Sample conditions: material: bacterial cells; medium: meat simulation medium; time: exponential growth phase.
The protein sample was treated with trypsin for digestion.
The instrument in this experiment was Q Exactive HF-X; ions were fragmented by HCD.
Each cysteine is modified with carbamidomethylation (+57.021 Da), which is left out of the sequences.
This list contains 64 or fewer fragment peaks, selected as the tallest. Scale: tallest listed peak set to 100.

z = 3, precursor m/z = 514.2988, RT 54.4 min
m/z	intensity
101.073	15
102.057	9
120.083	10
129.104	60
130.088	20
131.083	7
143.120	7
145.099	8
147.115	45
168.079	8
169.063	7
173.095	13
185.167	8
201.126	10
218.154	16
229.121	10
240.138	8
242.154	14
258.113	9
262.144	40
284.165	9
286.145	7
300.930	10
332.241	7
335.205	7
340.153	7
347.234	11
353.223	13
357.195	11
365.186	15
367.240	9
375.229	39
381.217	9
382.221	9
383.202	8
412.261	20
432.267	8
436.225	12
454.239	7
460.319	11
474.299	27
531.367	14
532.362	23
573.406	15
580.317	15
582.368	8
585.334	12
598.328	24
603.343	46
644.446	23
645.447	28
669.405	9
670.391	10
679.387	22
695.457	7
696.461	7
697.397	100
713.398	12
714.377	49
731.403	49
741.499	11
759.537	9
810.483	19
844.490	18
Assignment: DGLKPSVLQEVLDK (99%)
Modified residues: none
Share of listed intensity explained: 64%
Cleavages seen: 9 of 13
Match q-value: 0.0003
Protein match: Ribonuclease R (rnr, A0A1D2JW07)
Protein positions: 505-518
Species: Brochothrix thermosphacta
Order not shown by the fragments: D1-L3, K4-S6
Peaks accounted for: 101.073 (imm. Q), 102.057 (imm. E), 129.104 (y1-18), 130.088 (y1-17), 147.115 (y1), 201.126 (int EV-28), 229.121 (int EV), 242.154 (int LQ), 258.113 (int QE), 262.144 (y2), 284.165 (int PSV), 286.145 (b3), 375.229 (y3), 412.261 (int KPSV), 474.299 (y4), 580.317 (b6-18), 585.334 (y5-18), 598.328 (b6), 603.343 (y5), 669.405 (a7), 679.387 (b7-18), 697.397 (b7), 713.398 (y6-18), 714.377 (y6-17), 731.403 (y6), 810.483 (b8), 844.490 (y7)